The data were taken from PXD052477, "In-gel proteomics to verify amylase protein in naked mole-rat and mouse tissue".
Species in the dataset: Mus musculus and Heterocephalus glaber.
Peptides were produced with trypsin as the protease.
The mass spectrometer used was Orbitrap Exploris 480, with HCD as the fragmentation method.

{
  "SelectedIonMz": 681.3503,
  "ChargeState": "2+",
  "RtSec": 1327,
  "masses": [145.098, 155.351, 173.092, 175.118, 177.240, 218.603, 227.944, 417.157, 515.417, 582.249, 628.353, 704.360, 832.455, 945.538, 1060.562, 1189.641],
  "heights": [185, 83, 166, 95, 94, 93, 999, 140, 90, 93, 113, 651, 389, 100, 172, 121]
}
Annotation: 175.118 (y1); 704.360 (y6); 832.455 (y7); 945.538 (y8); 1060.562 (y9); 173.092 (b2); 417.157 (b4); 145.098 (a2)
Peptide: TAEDLKSEELAR
Match confidence: very high
Modified residues: none
Molecular formula: C56H96N16O23
Share of listed intensity explained: 53%
Bond coverage: 6 of 11
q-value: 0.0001
Source protein: Protein Shroom2 isoform X1 (Shroom2, A0AAX6RZ20)
Residues: 1304-1315